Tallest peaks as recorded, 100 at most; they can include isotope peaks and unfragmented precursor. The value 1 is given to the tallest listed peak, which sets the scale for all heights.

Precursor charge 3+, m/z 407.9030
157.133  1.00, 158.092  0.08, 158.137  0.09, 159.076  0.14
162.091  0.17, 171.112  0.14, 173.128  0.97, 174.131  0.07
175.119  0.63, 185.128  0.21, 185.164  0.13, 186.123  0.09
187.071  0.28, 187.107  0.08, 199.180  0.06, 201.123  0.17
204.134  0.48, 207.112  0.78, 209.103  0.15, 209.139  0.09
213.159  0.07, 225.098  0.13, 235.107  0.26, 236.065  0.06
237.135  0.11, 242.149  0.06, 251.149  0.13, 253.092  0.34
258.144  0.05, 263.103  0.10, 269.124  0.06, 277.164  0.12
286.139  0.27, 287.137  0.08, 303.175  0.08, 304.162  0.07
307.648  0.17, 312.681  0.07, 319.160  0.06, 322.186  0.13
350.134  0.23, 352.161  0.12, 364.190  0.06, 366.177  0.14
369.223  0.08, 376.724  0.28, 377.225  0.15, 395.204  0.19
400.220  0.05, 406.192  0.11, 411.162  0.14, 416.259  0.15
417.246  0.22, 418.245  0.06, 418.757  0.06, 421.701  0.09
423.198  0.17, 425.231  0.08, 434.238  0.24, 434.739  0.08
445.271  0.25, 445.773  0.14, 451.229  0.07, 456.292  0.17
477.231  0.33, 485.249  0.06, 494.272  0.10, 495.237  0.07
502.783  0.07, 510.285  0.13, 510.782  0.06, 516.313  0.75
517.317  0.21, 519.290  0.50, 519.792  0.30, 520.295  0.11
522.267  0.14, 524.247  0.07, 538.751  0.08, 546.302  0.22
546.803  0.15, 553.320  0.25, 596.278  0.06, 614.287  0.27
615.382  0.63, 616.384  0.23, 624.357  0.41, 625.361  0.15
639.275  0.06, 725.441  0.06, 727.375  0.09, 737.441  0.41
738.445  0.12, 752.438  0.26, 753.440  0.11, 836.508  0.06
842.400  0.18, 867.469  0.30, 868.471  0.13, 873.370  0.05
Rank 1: ALGIDHVVLER 99%
Modifications: none
Theoretical neutral mass: 1220.6877 Da
Error: -0.4 ppm
Bond coverage: 9 of 10
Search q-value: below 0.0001
Taxon: Ruegeria pomeroyi
Precursor neutral mass: 1220.687 Da
Interpreted peaks:
- a2, 157.133
- y1-NH3, 158.092
- a2 isotope, 158.137
- y1, 175.119
- b2, 185.128
- b3, 242.149
- internal-GID, 286.139
- y2-NH3, 287.137
- y2, 304.162
- internal-DHV, 352.161
- internal-IDH, 366.177
- y6++, 376.724
- y6++ isotope, 377.225
- y3-NH3, 400.220
- y3, 417.246
- internal-GIDH, 423.198
- y7-H2O++, 425.231
- y7++, 434.238
- y7++ isotope, 434.739
- internal-DHVV, 451.229
- y9-H2O++, 510.285
- y9-H2O++ isotope, 510.782
- y4, 516.313
- y4 isotope, 517.317
- y9++, 519.290
- y9++ isotope, 519.792
- y9++ 2nd isotope, 520.295
- y5, 615.382
- y5 isotope, 616.384
- y6, 752.438
- y6 isotope, 753.440
- y7, 867.469
- y7 isotope, 868.471
Likely interfering peptide: FSFDLHASDGK, charge 3, m/z 408.53; its peaks: y2 204.134, b2 235.107, y3 319.160, y4 406.192, y5 477.231, y6 614.287, y7 727.375, y8 842.400

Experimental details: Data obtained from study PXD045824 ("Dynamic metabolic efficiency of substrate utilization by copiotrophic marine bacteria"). Species listed for the study: Alteromonas macleodii and Ruegeria pomeroyi DSS-3. Conditions of this sample: strain: DSS-3; material: cells; medium: acetate. Proteins were digested with trypsin. Acquisition was done on Orbitrap Fusion.